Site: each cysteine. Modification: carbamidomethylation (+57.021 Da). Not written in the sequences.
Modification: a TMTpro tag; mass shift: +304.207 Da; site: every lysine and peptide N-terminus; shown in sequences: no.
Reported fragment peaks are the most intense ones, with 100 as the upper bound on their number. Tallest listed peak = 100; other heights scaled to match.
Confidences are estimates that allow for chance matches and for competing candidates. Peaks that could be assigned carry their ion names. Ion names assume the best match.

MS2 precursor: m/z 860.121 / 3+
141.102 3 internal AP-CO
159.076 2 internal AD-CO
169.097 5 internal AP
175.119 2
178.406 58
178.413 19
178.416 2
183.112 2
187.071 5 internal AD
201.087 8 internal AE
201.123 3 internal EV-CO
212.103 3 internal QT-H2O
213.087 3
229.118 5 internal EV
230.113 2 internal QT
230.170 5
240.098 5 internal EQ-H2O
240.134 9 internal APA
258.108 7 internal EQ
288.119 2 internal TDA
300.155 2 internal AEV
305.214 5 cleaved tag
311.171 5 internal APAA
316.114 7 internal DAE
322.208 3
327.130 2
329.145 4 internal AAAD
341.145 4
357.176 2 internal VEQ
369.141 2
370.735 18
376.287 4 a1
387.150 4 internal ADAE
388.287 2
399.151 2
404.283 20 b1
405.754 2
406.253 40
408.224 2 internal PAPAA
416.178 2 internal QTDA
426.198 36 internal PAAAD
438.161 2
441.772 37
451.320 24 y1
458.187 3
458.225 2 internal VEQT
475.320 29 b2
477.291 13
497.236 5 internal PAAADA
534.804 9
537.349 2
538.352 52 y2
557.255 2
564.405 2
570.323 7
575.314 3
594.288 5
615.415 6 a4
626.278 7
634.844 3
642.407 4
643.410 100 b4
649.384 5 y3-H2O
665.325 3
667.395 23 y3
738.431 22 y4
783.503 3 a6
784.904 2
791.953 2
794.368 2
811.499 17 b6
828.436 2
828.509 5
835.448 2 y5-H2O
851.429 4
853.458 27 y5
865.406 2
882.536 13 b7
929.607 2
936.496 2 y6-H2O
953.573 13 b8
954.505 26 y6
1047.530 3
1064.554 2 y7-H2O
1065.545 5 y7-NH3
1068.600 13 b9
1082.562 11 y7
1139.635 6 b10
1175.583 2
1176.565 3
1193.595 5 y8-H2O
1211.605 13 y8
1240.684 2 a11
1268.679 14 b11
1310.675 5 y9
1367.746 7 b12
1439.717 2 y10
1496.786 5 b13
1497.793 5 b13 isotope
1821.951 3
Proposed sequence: VAPAPAAADAEVEQTDAESK
Probability correct: 99%
Calculated monoisotopic mass: 2577.3419 Da
Matched intensity: 68%
Bond coverage: 17 of 19
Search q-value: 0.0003
Protein match: A-kinase anchor protein 8 (AKAP8, O43823)
Residues the ladder does not order: P3-A4, P5-A6

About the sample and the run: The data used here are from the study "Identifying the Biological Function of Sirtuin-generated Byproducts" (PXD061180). The biological material was derived from Homo sapiens. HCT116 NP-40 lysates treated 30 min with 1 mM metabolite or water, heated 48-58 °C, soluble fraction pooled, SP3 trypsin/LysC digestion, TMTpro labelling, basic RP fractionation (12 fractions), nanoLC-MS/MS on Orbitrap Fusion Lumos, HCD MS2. Recorded for this sample: strain: HCT116; material: cell lysate; extract: soluble fraction after 48-58 °C heat gradient; multiplexed treatments: water control, O-acetyl-ADP-ribose, ADP-ribose, nicotinamide, NAD, AMP (1 mM each). The peptides come from proteins digested with trypsin. Mass spectrometer: Orbitrap Fusion Lumos. Fragmentation method: HCD.